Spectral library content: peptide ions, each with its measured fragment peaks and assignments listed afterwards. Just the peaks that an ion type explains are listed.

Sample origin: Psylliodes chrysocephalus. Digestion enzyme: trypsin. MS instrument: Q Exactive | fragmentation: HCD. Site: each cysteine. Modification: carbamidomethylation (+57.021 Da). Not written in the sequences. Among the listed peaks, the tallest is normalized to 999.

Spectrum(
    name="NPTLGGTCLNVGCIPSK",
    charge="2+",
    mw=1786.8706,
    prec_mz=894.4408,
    mass_to_charge=np.array([129.10, 147.11, 184.11, 195.08, 212.10, 214.12, 216.10, 234.15, 295.14, 313.15, 313.19, 331.20, 408.22, 444.28, 466.23, 661.34, 760.40, 874.45, 987.52, 1147.55, 1248.61, 1305.63, 1362.65, 1475.73, 1576.79]),
    abundance=np.array([63, 95, 81, 132, 457, 133, 75, 76, 496, 213, 74, 999, 190, 118, 104, 320, 103, 152, 77, 127, 78, 183, 675, 217, 68]),
    annotation=["y_1-H2O", "y_1", "a_2", "b_2-NH3", "b_2", "NV internal", "GGT internal", "y_2", "b_3-H2O", "b_3", "y_3-H2O", "y_3", "b_4-H2O", "y_4", "b_5-NH3", "y_6", "y_7", "y_8", "y_9", "y_10", "y_11", "y_12", "y_13", "y_14", "y_15"]
)
Posterior probability: 99%

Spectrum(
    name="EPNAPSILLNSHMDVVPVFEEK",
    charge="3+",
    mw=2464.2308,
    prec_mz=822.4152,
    mass_to_charge=np.array([185.09, 186.09, 199.11, 209.09, 212.10, 258.14, 276.15, 280.16, 283.14, 298.18, 323.13, 394.17, 411.26, 412.18, 524.34, 552.27, 602.28, 665.33, 748.39, 765.87, 847.46, 878.95, 935.49, 946.52, 979.01, 1018.53, 1019.02, 1027.53, 1061.55, 1192.59, 1329.64, 1416.68, 1530.72, 1643.82]),
    abundance=np.array([31, 25, 23, 46, 24, 38, 59, 33, 26, 53, 999, 175, 48, 33, 21, 81, 24, 27, 322, 42, 57, 133, 59, 32, 81, 34, 49, 447, 54, 60, 39, 30, 51, 26]),
    annotation=["PS internal", "NA internal", "a_2", "b_2-H2O", "PN internal", "y_2-H2O", "y_2", "PSI-H2O internal", "PNA internal", "PSI internal", "b_3-H2O", "b_4-H2O", "PSIL internal", "b_4", "PSILL internal", "y_4", "PVFEE internal", "y_11^2", "y_6", "y_13^2", "y_7", "y_15^2", "y_16^2", "y_8", "y_17^2", "y_18-H2O^2", "y_18-NH3^2", "y_18^2", "y_9", "y_10", "y_11", "y_12", "y_13", "y_14"]
)
Posterior probability: 99%